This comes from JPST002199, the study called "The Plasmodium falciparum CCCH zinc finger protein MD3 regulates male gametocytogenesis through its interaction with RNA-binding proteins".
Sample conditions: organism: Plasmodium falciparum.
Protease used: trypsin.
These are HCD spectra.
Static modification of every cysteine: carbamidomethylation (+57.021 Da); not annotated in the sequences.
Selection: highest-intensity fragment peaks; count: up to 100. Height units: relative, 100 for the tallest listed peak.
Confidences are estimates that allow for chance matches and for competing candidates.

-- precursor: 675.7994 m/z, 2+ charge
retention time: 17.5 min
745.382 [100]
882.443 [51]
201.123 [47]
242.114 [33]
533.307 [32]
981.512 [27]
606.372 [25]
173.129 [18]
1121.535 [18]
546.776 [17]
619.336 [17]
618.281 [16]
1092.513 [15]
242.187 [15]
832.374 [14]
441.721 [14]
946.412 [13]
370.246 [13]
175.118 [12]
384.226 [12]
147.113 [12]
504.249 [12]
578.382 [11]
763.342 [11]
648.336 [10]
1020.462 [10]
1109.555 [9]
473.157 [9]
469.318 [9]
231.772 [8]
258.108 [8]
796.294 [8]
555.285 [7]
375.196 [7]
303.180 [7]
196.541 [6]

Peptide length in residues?
11 residues.

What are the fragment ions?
{"147.113": "y1", "242.114": "b2", "375.196": "y3", "504.249": "y4", "618.281": "y5", "832.374": "y7", "946.412": "y8"}

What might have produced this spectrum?
1. [+42.0106]-AQYNDVNENNK - 99%

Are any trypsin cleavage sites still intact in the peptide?
Missed cleavages: none.

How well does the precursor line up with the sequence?
Since the calculated m/z is 675.7997, the error works out to -0.4 ppm.

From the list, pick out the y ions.
y1, y3, y4, y5, y7 and y8.

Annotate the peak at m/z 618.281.
m/z 618.281 corresponds to y5, i.e. the last 5 residues (NENNK), charge 1+.